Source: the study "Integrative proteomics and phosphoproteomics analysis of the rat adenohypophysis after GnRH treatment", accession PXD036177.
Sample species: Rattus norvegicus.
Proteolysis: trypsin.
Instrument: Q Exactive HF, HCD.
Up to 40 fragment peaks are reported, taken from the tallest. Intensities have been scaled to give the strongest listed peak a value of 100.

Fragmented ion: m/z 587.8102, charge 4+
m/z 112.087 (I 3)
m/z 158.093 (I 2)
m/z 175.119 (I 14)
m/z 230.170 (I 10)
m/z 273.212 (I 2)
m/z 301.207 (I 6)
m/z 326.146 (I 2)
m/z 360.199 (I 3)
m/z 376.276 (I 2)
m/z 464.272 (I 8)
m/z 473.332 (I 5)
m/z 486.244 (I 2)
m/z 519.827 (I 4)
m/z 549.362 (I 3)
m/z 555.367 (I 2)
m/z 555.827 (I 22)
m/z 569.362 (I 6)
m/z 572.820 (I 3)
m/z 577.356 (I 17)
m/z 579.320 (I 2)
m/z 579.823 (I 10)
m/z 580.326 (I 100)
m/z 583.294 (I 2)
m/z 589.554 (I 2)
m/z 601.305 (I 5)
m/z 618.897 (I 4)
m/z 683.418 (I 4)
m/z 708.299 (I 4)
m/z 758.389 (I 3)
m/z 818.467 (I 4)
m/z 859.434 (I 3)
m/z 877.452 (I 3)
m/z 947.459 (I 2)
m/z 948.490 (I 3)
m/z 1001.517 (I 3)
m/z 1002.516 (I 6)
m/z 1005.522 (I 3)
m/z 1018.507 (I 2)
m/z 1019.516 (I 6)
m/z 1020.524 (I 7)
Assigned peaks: R-NH3 immonium at 112.087, y1-NH3 at 158.093, y1 at 175.119, cleaved tag at 230.170, y5++ at 326.146, b6++ at 519.827, b7++ at 569.362, b8++ at 618.897, b9++ at 683.418, y6 at 708.299
Likeliest peptide: [TMT6plex]-K[TMT6plex]IHGGSVVEM[Oxidation]QGDEMTR 0.90
Elemental formula: C92[13C]8H168N26[15N]2O32S2; Bond coverage: 7 of 16; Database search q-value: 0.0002; Source protein: Isocitrate dehydrogenase [NADP] cytoplasmic (Idh1, P41562); Position in protein: 4-20; Organism: Rattus norvegicus; Precursor neutral mass: 2347.212 Da; Order not fixed by the main ion series: K1-S6, M10-Q11, D13-T16